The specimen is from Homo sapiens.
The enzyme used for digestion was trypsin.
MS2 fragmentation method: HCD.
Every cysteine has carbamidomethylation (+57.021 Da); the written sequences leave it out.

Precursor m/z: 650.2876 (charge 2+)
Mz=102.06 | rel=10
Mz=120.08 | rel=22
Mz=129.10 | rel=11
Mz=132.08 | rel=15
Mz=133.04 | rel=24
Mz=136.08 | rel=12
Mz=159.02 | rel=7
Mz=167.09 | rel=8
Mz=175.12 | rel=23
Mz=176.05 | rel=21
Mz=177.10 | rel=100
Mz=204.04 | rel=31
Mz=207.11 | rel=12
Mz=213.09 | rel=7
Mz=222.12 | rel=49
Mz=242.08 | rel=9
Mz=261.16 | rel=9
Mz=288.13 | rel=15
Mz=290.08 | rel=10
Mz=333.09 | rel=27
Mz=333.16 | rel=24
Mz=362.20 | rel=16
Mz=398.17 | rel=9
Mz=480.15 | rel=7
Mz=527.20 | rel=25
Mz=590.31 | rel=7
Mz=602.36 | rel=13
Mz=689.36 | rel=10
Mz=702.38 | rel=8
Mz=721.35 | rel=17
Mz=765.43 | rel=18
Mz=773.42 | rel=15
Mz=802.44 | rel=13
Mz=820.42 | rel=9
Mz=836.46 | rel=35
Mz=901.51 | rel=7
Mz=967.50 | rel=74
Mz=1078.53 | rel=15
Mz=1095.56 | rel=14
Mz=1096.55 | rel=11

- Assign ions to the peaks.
  imm(E) at 102.06; imm(F) at 120.08; y1-H2O at 129.10; imm(C(cam)) at 133.04; a1 at 176.05; b1 at 204.04; y2 at 261.16; b2 at 333.09; y3 at 362.20; b3 at 480.15; y5 at 590.31; y6 at 721.35; y7 at 820.42; y8 at 967.50; y9-H2O at 1078.53; y9 at 1096.55

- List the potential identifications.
  [+43.0058]-CEFVMEVTNK
Posterior probability: 99%
Next best: nothing close

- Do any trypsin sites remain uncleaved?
  No, none.

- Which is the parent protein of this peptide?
  UTP--glucose-1-phosphate uridylyltransferase (UGP2, Q16851), residues 276 to 285.

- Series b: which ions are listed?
  b1, b2 and b3.

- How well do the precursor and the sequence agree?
  Calculated m/z: 650.2890; error: -2.2 ppm.